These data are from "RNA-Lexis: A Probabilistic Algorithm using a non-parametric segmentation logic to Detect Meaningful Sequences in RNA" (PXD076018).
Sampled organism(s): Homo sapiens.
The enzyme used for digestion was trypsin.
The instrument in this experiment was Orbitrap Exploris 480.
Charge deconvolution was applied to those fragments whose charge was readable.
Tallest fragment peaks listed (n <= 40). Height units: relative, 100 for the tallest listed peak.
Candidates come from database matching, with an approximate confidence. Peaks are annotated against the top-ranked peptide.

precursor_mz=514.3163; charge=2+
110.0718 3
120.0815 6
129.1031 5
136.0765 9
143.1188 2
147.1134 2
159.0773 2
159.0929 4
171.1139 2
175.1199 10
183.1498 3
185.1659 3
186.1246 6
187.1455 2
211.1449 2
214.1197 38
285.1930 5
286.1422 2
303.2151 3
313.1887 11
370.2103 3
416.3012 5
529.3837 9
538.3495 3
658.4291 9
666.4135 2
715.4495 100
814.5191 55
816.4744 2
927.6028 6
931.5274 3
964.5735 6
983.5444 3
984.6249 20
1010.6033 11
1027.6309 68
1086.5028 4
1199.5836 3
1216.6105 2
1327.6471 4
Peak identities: 175.12: y1 +R | 303.22: y2 +K | 416.30: y3 +I | 529.38: y4 +I | 658.43: y5 +E | 715.45: y6 +G | 814.52: y7 +V | 927.60: y8 +L | 214.12: b2 +[+43.0058]-GL | 313.19: b3 +V | 370.21: b4 +G | 186.12: a2 | 285.19: a3 | 1027.63: p | 286.14: internal VGE
ID: [+43.0058]-GLVGEIIKR
P(correct): 0.85
Molecular formula: C45H82N14O13
Calculated mass: 1026.6186 Da
Mass error: -0.5 ppm
Intensity explained: 75%
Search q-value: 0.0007